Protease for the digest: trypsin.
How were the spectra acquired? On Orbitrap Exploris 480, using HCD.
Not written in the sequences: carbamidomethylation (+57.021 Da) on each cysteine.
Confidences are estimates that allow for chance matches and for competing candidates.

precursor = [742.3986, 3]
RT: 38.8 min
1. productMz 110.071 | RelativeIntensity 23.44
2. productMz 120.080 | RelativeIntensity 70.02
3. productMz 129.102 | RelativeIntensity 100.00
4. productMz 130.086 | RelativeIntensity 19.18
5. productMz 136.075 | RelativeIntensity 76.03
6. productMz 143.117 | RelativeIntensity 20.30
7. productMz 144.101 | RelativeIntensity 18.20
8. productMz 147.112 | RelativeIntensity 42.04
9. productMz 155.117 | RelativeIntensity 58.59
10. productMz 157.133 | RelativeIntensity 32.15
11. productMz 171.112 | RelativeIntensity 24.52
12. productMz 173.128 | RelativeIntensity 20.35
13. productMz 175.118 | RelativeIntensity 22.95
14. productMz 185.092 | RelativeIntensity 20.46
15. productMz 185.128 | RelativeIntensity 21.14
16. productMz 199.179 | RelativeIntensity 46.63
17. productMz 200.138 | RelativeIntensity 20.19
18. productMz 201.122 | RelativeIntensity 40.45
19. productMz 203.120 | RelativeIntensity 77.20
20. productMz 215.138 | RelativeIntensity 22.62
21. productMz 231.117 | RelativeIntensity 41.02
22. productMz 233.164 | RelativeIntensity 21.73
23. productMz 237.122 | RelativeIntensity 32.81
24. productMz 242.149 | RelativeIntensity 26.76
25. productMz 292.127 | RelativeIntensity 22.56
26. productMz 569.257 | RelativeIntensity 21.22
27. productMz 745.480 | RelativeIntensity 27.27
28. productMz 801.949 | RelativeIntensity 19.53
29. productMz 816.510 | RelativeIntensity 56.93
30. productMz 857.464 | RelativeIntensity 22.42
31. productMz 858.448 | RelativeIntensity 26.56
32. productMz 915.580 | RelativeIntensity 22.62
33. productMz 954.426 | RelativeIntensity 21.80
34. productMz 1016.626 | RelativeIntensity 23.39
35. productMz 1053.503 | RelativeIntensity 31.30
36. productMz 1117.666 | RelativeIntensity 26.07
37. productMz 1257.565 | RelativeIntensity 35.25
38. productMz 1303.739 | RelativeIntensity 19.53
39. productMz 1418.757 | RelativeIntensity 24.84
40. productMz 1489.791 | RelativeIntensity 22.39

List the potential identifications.
VMTYQLADGETTVAFVRPVK, strong

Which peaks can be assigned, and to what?
147.112	y1
745.480	y6
816.510	y7
915.580	y8
1016.626	y9
1117.666	y10
1303.739	y12
1418.757	y13
1489.791	y14
801.949	y15++
231.117	b2
129.102	y1-H2O
130.086	y1-NH3
857.464	y16-NH3++
203.120	a2
143.117	internal VA-CO
157.133	internal LA-CO
171.112	internal VA
173.128	internal TV-CO
185.128	internal LA
201.122	internal TV
242.149	internal QL
292.127	internal YQ
120.080	imm F
136.075	imm Y

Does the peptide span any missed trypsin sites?
None were missed.